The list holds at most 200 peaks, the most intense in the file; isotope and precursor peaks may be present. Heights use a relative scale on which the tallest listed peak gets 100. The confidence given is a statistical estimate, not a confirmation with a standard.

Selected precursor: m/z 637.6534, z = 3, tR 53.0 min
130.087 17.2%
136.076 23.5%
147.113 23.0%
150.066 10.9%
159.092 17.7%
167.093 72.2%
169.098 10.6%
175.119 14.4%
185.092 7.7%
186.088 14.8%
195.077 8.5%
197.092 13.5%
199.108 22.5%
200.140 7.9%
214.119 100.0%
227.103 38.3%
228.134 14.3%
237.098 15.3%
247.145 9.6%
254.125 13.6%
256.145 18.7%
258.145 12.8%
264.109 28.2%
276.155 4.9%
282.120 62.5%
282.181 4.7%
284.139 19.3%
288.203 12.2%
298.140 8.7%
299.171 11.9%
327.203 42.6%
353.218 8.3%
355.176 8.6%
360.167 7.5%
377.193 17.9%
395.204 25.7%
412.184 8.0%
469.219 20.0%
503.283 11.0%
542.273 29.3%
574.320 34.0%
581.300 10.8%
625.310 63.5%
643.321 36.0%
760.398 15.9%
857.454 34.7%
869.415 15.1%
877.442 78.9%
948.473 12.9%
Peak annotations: 147.113 [y1 +K], 276.155 [y2 +E], 503.283 [y4 +NL], 574.320 [y5 +A], 760.398 [y6 +W], 857.454 [y7 +P], 282.120 [b2 +(+57.02)-HS], 395.204 [b3 +I], 542.273 [b4 +F], 643.321 [b5 +T], 869.415 [b7 +PE], 130.087 [y1-17], 258.145 [y2-18], 264.109 [b2-18], 377.193 [b3-18], 625.310 [b5-18], 167.093 [a1], 254.125 [a2], 186.088 [internal AN], 199.108 [internal TP], 200.140 [internal NL-28], 227.103 [internal PE], 228.134 [internal NL], 256.145 [internal PW-28], 284.139 [internal PW], 298.140 [internal PEA], 299.171 [internal ANL], 355.176 [internal PWA], 412.184 [internal PEAN], 469.219 [internal ANPW], 159.092 [immonium W]
Matches:
1. (+57.02)-HSIFTPEANPWANLEK (leaning)
2. H(+57.02)SIFTPEANPWANLEK (doubtful)
Same sequence; the site is what is uncertain.
Observed mass: 1909.938 Da

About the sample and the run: The analysed material came from Equus caballus. Recorded for this sample: material: synovial fluid; health: osteoarthritis; extract: ProteoMiner low-abundance protein enrichment, on-bead tryptic digest. Digestion protease: trypsin. The mass spectrometer used for acquisition was Q Exactive.